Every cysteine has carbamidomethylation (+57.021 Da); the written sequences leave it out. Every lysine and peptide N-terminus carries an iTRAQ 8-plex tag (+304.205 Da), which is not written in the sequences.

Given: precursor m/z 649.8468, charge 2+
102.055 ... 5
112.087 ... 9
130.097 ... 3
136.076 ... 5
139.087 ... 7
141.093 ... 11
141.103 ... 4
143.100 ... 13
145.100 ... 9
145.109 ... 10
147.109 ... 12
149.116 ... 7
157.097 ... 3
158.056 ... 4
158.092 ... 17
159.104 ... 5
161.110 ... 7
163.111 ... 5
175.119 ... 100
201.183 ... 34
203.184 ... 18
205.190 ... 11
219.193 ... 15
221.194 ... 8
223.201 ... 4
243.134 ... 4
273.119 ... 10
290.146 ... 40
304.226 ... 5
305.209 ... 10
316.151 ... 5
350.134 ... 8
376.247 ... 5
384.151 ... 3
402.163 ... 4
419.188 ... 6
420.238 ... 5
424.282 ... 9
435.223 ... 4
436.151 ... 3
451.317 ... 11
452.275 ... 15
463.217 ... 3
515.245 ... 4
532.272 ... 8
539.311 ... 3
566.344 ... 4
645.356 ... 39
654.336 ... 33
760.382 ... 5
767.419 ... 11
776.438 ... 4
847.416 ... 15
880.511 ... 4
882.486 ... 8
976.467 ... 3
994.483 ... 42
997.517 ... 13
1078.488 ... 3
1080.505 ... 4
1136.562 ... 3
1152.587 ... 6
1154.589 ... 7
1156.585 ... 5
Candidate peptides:
* FSDILEDR, confident, 99%
Modifications: only the fixed ones
Theoretical neutral mass: 1297.6821 Da
Cleavages seen: 7 of 7
Stretches of unproven order: none
Identified fragments:
102.055: imm E
112.087: imm R-NH3
158.092: y1-NH3
175.119: y1
243.134: int(LE)
273.119: y2-NH3
290.146: y2
316.151: int(SDI)
402.163: y3-NH3
419.188: y3
424.282: a1
515.245: y4-NH3
532.272: y4
539.311: b2
645.356: y5
654.336: b3
760.382: y6
767.419: b4
847.416: y7
880.511: b5

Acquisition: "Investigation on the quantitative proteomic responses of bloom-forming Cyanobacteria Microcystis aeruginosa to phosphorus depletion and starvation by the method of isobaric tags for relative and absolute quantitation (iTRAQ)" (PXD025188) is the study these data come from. The biological source of the sample is Microcystis aeruginosa. Sample details: strain: FACHB-905; material: cells; medium: BG-11 with varied phosphorus; time: 7 days; mixed conditions: phosphorus 5.4 mg/L (2 replicates), 0.054 mg/L (3 replicates), 0 mg/L (3 replicates); fraction: SCX fraction 5. The proteins had been digested by trypsin. Fragmentation: HCD; instrument: Q Exactive HF.